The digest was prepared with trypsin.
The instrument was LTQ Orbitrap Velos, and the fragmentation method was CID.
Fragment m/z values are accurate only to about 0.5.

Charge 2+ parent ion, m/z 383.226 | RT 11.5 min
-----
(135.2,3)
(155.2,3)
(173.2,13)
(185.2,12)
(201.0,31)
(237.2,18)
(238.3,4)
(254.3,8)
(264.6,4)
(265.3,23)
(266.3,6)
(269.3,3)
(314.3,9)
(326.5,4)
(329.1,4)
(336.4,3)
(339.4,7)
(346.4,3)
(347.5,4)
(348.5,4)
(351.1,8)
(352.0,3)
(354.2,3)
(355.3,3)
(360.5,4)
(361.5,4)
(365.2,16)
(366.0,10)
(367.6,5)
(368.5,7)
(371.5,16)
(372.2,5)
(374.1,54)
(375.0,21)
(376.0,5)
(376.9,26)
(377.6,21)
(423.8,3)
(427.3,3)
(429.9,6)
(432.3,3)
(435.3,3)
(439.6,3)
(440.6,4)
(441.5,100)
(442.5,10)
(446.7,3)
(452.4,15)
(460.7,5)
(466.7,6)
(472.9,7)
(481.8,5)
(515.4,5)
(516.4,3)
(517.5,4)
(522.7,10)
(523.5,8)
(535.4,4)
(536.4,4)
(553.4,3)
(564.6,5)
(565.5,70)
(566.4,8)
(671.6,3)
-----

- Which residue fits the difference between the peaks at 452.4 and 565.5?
  It works out to 113.1, which fits leucine or isoleucine (L/I) (residue mass 113.1).

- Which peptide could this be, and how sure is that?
  AEIIADK(+6)
Chance of being right: 0.90

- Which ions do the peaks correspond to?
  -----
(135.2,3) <y1-H2O>
(155.2,3) <?>
(173.2,13) <a2>
(185.2,12) <?>
(201.0,31) <b2>
(237.2,18) <?>
(238.3,4) <?>
(254.3,8) <?>
(264.6,4) <?>
(265.3,23) <?>
(266.3,6) <?>
(269.3,3) <?>
(314.3,9) <b3>
(326.5,4) <?>
(329.1,4) <?>
(336.4,3) <?>
(339.4,7) <y3>
(346.4,3) <?>
(347.5,4) <?>
(348.5,4) <?>
(351.1,8) <?>
(352.0,3) <?>
(354.2,3) <?>
(355.3,3) <?>
(360.5,4) <?>
(361.5,4) <?>
(365.2,16) <?>
(366.0,10) <?>
(367.6,5) <?>
(368.5,7) <?>
(371.5,16) <?>
(372.2,5) <?>
(374.1,54) <parent-H2O 2+>
(375.0,21) <?>
(376.0,5) <?>
(376.9,26) <?>
(377.6,21) <?>
(423.8,3) <?>
(427.3,3) <b4>
(429.9,6) <?>
(432.3,3) <?>
(435.3,3) <?>
(439.6,3) <?>
(440.6,4) <?>
(441.5,100) <?>
(442.5,10) <?>
(446.7,3) <?>
(452.4,15) <y4>
(460.7,5) <?>
(466.7,6) <?>
(472.9,7) <?>
(481.8,5) <?>
(515.4,5) <?>
(516.4,3) <?>
(517.5,4) <?>
(522.7,10) <?>
(523.5,8) <?>
(535.4,4) <?>
(536.4,4) <?>
(553.4,3) <?>
(564.6,5) <?>
(565.5,70) <y5>
(566.4,8) <y5 isotope>
(671.6,3) <?>
-----

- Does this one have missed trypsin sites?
  No missed sites.

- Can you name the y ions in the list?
  y3, y4 and y5.

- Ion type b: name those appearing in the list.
  b2, b3 and b4.

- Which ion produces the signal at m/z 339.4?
  The ion y3 gives the peak at m/z 339.4; it corresponds to the last 3 residues (ADK), charge 1+.